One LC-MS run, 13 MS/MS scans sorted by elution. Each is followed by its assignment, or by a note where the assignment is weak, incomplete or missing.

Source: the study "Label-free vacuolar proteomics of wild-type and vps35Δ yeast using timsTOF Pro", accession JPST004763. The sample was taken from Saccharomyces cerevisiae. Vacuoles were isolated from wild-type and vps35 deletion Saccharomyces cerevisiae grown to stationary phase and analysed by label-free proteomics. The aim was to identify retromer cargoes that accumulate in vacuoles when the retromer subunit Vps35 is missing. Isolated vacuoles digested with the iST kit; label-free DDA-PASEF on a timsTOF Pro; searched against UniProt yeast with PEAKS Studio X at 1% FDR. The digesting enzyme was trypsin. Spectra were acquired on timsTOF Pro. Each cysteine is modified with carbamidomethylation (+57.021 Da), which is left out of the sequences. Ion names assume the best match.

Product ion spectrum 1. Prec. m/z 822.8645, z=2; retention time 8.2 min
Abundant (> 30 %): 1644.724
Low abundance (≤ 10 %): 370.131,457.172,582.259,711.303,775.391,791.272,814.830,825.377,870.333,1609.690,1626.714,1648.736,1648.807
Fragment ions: 775.391: y6, 870.333: b7, 370.131: b3-NH3, 1644.724: precursor
ID: EQESQHMLTQEER - tentative

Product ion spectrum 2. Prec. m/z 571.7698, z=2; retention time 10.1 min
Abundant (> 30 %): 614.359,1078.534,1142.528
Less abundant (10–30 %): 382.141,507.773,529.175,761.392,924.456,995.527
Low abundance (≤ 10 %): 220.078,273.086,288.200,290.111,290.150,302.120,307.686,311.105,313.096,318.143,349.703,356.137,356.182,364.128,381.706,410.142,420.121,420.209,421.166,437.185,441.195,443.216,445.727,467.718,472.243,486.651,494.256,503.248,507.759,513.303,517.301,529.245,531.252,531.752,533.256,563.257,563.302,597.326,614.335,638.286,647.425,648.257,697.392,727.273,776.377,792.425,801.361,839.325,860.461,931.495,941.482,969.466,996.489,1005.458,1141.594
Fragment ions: 288.200: y2, 517.301: y4, 614.359: y5, 307.686: y5++, 761.392: y6, 924.456: y7, 382.141: b3, 529.175: b4, 727.273: b6, 597.326: y5-NH3, 697.392: y6-CH4SO, 860.461: y7-CH4SO, 931.495: y8-CH4SO, 318.143: b3-CH4SO, 364.128: b3-H2O, 563.257: precursor-NH3++, 1142.528: precursor, 311.105: int. YM[Oxidation]
ID: M[Oxidation]AYM[Oxidation]PTQLR - confident
Formula: C48H79N13O15S2
Mass error: -0.8 ppm

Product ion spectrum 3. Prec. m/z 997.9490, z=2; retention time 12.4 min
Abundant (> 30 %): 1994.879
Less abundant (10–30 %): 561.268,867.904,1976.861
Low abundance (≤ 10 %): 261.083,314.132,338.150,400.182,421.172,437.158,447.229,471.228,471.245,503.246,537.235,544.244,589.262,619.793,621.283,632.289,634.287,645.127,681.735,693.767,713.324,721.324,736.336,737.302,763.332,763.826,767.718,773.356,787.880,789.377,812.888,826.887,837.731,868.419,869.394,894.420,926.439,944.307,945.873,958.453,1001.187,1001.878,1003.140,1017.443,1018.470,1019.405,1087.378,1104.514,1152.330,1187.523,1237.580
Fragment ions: 447.229: y4, 561.268: y5, 789.377: y7, 1104.514: y11, 867.904: y16++, 471.228: b4, 634.287: b5, 763.332: b6, 544.244: y5-NH3, 1017.443: b9-H2O, 1994.879: precursor, 400.182: int. NGDI, 421.172: int. YEQ, 503.246: int. EPIY
ID: MEPIYEQSGNGDINNGTR - fairly confident
Formula: C81H127N25O32S
Mass error: +1.7 ppm

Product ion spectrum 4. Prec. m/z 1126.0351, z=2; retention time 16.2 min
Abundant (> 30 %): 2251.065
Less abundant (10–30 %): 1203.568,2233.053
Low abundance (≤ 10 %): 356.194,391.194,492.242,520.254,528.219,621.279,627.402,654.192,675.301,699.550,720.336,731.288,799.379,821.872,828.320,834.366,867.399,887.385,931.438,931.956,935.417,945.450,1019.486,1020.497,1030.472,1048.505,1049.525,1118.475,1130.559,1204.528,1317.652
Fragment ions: 492.242: y5, 621.279: y6, 1019.486: y10, 1203.568: y12, 391.194: b3, 720.336: b6, 834.366: b7, 935.417: b8, 1048.505: b9, 2251.065: precursor, 356.194: int. NIQ, 1020.497: y10 isotope
ID: YNIQNSNTLPSPPGFEGNSSK - fairly confident
Formula: C97H147N27O35
Mass error: +0.2 ppm

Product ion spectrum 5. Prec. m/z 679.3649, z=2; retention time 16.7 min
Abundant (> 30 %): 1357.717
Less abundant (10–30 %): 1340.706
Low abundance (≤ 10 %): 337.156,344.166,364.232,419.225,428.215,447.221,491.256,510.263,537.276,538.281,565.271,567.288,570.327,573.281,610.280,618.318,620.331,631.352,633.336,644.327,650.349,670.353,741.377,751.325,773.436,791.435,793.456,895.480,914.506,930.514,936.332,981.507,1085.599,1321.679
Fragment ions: 510.263: y4, 567.288: y5, 793.456: y7, 930.514: y8, 428.215: b4, 565.271: b5, 791.435: b7, 773.436: b7-H2O, 537.276: a5, 670.353: precursor-H2O++, 1357.717: precursor, 364.232: int. HLI, 419.225: int. IGFT
ID: EALNHLIGFTSR - fairly confident
Formula: C60H96N18O18
Mass error: +0.2 ppm

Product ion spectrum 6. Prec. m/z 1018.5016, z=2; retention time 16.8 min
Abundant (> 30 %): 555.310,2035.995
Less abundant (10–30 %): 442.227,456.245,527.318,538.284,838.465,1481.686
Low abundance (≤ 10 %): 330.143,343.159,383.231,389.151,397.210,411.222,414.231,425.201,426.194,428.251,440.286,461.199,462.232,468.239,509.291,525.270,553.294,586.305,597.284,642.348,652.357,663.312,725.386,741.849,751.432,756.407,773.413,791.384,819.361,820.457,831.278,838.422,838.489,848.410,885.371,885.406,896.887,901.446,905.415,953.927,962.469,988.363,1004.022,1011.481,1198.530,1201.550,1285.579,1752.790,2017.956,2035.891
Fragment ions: 462.232: y4, 885.406: y7, 1198.530: y10, 1285.579: y11, 1481.686: y13, 905.415: y16++, 456.245: b4, 555.310: b5, 652.357: b6, 751.432: b7, 838.465: b8, 538.284: b5-NH3, 820.457: b8-H2O, 428.251: a4, 527.318: a5, 2035.995: precursor, 343.159: int. LDN, 426.194: int. DNVP, 442.227: int. LDNV, 597.284: int. PVSPSE
ID: ILDNVPVSPSEPYYEASR - fairly confident
Formula: C91H138N22O31
Mass error: -0.6 ppm

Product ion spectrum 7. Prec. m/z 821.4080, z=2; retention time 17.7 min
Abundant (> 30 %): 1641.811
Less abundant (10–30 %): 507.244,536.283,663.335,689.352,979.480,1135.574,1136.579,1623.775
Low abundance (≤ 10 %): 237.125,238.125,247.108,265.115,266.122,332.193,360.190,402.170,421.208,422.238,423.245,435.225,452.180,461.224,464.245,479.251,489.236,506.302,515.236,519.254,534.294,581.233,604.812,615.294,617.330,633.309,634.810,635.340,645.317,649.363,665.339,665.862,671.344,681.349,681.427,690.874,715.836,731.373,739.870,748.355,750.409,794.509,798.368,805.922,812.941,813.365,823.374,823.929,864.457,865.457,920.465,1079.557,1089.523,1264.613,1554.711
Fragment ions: 422.238: y3, 536.283: y4, 649.363: y5, 750.409: y6, 864.457: y7, 979.480: y8, 1135.574: y10, 1264.613: y11, 689.352: y12++, 739.870: y13++, 265.115: b2, 507.244: b4, 663.335: b6, 519.254: y4-NH3, 731.373: y13-NH3++, 247.108: b2-H2O, 360.190: b3-H2O, 489.236: b4-H2O, 645.317: b6-H2O, 1089.523: b10-NH3, 237.125: a2, 479.251: a4, 635.340: a6, 1641.811: precursor, 1136.579: y10 isotope
ID: YTIEGVDNTINQFK - confident
Formula: C73H112N18O25
Mass error: -1.9 ppm

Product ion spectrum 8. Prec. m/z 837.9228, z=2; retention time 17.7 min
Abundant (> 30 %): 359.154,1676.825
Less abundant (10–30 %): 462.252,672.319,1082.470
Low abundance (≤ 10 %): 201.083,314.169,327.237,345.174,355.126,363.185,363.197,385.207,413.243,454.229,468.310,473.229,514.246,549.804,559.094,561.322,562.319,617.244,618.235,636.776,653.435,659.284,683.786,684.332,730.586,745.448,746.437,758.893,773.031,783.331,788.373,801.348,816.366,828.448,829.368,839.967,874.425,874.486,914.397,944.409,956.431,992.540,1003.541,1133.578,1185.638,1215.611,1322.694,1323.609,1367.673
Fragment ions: 363.185: y3, 462.252: y4, 561.322: y5, 745.448: y7, 874.486: y8, 1003.541: y9, 758.893: y14++, 359.154: b4, 672.319: b7, 801.348: b8, 345.174: y3-H2O, 454.229: b5-H2O, 314.169: int. AEI, 385.207: int. AAEI
ID: SAAEIAEEEALVVESK - confident
Formula: C71H119N17O29
Mass error: -2.9 ppm

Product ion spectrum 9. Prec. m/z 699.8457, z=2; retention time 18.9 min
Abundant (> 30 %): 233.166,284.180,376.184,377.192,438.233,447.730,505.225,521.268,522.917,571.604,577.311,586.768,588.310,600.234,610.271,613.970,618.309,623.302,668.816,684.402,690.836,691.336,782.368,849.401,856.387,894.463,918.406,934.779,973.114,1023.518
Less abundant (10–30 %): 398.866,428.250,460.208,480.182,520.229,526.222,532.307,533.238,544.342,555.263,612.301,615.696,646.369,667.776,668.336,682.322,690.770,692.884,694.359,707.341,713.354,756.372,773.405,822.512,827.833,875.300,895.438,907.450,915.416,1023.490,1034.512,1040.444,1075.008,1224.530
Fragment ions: 438.233: y4, 894.463: y8, 447.730: y8++, 1023.518: y9, 376.184: b3, 505.225: b4, 618.309: b5, 521.268: y5-H2O, 690.836: precursor-H2O++, 691.336: precursor-NH3++
ID: DFIELNQTGFSK - fairly confident
Formula: C63H95N15O21
Mass error: -4.2 ppm

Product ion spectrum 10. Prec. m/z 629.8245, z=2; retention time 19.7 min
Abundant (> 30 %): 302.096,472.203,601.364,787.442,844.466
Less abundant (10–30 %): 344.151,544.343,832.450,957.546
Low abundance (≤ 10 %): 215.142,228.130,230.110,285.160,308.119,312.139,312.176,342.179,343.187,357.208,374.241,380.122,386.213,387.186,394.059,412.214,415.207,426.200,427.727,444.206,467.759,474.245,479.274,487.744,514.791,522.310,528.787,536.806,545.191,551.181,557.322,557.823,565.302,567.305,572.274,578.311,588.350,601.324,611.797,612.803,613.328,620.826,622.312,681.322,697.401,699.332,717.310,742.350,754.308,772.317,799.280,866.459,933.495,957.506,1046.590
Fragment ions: 374.241: y3, 544.343: y5, 601.364: y6, 787.442: y7, 844.466: y8, 957.546: y9, 479.274: y9++, 302.096: b3, 472.203: b5, 772.317: b8, 357.208: y3-NH3, 754.308: b8-H2O, 444.206: a5, 620.826: precursor-H2O++
ID: DADLGWGGLINK - confident
Formula: C56H87N15O18
Mass error: -0.7 ppm

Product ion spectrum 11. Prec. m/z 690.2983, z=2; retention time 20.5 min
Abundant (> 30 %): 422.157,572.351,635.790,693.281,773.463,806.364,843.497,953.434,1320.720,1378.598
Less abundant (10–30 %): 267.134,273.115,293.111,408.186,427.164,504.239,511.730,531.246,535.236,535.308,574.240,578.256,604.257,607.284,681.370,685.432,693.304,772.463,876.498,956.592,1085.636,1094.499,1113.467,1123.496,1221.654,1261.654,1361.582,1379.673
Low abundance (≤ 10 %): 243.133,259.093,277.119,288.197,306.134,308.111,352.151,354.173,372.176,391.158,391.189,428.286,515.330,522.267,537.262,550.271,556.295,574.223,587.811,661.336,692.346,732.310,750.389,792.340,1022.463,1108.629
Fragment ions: 267.134: y2, 427.164: y3, 574.240: y4, 578.256: b4, 693.281: b5, 806.364: b6, 953.434: b7, 1113.467: b8, 422.157: int. YEE
ID: RYEEDLFCTF - confident
Formula: C62H86N14O20S
Mass error: -3.1 ppm

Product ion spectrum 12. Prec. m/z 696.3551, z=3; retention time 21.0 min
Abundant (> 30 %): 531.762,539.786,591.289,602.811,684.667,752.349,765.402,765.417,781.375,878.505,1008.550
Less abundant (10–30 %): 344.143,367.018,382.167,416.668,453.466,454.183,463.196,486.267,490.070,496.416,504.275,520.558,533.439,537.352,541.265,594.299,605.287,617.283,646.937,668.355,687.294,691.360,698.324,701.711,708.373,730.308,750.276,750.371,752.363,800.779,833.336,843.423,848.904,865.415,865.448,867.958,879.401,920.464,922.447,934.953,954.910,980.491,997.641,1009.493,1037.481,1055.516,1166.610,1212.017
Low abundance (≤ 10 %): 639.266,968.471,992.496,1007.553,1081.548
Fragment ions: 765.417: y6, 878.505: y7, 1007.553: y8, 504.275: y8++, 539.786: y9++, 668.355: y12++, 639.266: b6, 752.363: b7, 865.448: b8, 922.447: b9, 1009.493: b10, 605.287: b12++, 602.811: y11-H2O++, 531.762: b11-H2O++, 848.904: b16-H2O++
ID: SAEHVDILGSAELNDYILK - fairly confident
Formula: C92H147N23O32
Mass error: -7.1 ppm

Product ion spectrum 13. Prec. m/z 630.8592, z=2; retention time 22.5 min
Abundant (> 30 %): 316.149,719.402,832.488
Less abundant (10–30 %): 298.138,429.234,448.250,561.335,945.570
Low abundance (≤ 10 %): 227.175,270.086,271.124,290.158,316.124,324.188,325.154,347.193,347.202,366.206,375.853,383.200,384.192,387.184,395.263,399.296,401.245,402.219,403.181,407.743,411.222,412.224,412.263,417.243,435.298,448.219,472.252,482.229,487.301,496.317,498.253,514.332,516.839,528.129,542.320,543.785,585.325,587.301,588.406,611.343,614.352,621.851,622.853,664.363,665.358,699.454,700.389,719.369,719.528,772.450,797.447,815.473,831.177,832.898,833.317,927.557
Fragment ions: 347.202: y3, 448.250: y4, 561.335: y5, 719.402: y7, 832.488: y8, 945.570: y9, 316.149: b3, 429.234: b4, 542.320: b5, 700.389: b7, 407.743: y8-H2O++, 927.557: y9-H2O, 298.138: b3-H2O, 411.222: b4-H2O, 611.343: b6-H2O, 621.851: precursor-H2O++, 227.175: int. LL
ID: DSLLLSALTTAR - confident
Formula: C54H97N15O19
Mass error: -3.7 ppm